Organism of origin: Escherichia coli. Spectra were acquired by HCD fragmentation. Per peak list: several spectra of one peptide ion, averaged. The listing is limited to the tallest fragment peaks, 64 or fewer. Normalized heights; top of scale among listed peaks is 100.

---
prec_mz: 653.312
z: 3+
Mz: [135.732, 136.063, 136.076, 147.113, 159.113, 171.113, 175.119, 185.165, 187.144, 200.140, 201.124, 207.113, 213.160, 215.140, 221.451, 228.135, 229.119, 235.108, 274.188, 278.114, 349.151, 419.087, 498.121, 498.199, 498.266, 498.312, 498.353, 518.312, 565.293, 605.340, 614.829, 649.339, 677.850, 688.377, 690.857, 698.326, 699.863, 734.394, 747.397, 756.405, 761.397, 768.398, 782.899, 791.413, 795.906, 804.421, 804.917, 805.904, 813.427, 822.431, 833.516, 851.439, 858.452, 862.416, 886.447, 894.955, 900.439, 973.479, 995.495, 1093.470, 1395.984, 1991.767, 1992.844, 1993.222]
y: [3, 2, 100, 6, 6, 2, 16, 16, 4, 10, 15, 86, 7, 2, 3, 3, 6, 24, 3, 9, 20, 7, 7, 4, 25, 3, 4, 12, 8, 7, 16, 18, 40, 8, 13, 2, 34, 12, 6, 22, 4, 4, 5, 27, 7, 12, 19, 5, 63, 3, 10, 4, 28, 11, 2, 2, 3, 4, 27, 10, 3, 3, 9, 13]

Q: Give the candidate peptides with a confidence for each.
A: AYNLTS[+79.9663]VRDPNEMLVR
Assignment confidence: almost certain

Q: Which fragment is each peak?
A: Y immonium 136.076, y1 175.119, LV-28 internal 185.165, LT-28 internal 187.144, NL-28 internal 200.140, a2 207.113, LV internal 213.160, LT internal 215.140, NL internal 228.135, b2 235.108, y2 274.188, YN internal 278.114, b3 349.151, y4 518.312, y9^2 565.293, y10^2 614.829, y11-98^2 649.339, y11^2 698.326, y12-98^2 699.863, y13-98^2 756.405, y6 761.397, y14-98^2 813.427, y7 858.452, y14^2 862.416, y15-98^2 894.955, y8 973.479

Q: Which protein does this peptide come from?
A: Ribosomal RNA small subunit methyltransferase G (rsmG, P0A6U5), residues 37 to 52.

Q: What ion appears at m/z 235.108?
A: Assignment for m/z 235.108: b2, i.e. the first 2 residues (AY), charge 1+.

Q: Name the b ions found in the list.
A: b2 and b3.